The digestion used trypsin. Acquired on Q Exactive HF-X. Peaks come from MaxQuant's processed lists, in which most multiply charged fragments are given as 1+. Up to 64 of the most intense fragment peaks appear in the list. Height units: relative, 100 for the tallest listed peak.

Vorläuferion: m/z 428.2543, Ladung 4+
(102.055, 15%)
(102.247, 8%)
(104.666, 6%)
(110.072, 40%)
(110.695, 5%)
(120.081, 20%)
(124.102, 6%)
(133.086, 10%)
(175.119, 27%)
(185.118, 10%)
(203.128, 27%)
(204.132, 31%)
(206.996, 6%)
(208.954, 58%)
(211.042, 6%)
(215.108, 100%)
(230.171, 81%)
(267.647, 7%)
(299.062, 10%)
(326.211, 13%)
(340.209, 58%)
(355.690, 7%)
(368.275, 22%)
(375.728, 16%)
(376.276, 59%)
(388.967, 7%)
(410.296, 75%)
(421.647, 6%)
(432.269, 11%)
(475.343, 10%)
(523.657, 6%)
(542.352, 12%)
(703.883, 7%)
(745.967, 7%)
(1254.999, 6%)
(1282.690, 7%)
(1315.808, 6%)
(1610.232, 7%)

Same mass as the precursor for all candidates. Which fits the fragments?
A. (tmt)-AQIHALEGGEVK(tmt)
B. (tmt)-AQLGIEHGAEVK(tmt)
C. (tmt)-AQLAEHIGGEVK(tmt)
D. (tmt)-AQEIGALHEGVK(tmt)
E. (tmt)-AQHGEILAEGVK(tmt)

(A)
Matched fragment ions of the b and y series: 6 for A, 3 for B, 3 for C, 2 for D and 2 for E.

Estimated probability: 99%
Labelled peaks:
102.055 → E immonium
110.072 → H immonium
230.171 → whole tag
340.209 → b4²⁺
375.728 → b5²⁺
376.276 → y1
432.269 → b6²⁺
475.343 → y2
542.352 → b3